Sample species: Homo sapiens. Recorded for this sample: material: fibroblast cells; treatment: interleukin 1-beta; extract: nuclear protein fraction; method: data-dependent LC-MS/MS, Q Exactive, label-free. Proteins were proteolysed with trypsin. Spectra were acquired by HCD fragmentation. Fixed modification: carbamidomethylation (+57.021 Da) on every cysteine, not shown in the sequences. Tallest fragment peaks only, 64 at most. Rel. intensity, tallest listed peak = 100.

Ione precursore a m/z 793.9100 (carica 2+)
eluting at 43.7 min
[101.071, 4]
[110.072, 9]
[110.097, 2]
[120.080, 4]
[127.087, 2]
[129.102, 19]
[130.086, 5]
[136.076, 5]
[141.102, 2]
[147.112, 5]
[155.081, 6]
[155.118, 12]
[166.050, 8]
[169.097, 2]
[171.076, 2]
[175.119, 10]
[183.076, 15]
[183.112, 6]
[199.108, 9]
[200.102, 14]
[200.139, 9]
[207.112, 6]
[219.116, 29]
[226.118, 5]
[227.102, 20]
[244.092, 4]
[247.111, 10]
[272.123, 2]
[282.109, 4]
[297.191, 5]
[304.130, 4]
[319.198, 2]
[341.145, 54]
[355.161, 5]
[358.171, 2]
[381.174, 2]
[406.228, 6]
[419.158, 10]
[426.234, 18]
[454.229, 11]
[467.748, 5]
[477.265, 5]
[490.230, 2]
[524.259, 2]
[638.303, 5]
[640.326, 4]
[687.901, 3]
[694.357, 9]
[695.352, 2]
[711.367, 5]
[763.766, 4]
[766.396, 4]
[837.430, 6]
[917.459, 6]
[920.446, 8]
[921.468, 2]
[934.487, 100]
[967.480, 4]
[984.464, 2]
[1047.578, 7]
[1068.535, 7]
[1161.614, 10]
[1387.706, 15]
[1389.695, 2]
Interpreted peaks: 175.119 y(1) +R; 524.259 y(3) +WY; 638.303 y(4) +N; 766.396 y(5) +K; 837.430 y(6) +A; 934.487 y(7) +P; 467.748 y(7)^2; 1047.578 y(8) +I; 1161.614 y(9) +N; 1387.706 y(11) +PE; 694.357 y(11)^2; 200.102 b(2) +AQ; 917.459 y(7)-NH3; 183.076 b(2)-NH3; 297.191 internal-PAK; 341.145 internal-PEN; 355.161 internal-QPE; 454.229 internal-PENI; 101.071 imm. Q; 136.076 imm. Y
Assignment: AQPENIPAKNWYR
Certainty: very high
Modifications: none
Formula: C72H107N21O20
Monoisotopic mass: 1585.8001 Da
Species: Homo sapiens
Observed mass: 1585.805 Da
Stretches of unproven order: A1-Q2, P3-E4, W11-Y12